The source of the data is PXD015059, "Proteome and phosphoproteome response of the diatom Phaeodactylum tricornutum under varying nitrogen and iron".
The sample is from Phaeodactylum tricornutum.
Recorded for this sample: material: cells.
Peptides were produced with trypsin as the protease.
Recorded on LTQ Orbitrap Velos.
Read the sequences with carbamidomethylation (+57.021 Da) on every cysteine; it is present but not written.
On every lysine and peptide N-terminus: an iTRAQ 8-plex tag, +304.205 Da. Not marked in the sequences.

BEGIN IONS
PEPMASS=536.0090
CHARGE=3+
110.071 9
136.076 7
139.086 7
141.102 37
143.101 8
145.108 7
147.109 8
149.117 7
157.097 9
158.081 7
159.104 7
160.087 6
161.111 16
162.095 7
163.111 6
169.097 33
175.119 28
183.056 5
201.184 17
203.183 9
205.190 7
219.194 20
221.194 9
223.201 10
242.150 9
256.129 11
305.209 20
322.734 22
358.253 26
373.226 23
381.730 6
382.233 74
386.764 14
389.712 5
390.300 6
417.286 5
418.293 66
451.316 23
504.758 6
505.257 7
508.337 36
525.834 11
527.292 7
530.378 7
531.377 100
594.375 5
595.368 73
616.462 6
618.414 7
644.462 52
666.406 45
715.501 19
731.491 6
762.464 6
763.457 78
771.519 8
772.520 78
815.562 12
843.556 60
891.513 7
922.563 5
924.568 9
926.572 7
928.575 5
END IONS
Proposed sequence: IIIAGAPASGK
Match confidence: 99%
Close rivals: none found
Precursor mass error: -1.4 ppm
Bond coverage: 10 of 10
Source protein: Kinase adenylate kinase (ADK, B7FYD8)
Position in protein: 106-116
Observed mass: 1605.005 Da
Peak assignments: b2 = 531.377 | b5 = 772.520 | y5 = 763.457 | y5 2+ = 382.233 | y3 = 595.368 | b1 = 418.293 | b6 = 843.556 | b3 = 644.462 | y4 = 666.406 | int. AP-CO = 141.102 | y2 = 508.337 | int. AP = 169.097 | y1 = 451.316 | y5-H2O 2+ = 373.226 | cleaved tag = 305.209 | b4 = 715.501 | a6 = 815.562 | int. PAS = 256.129 | int. IAG = 242.150 | y7 = 891.513 | a1 = 390.300 | a3 = 616.462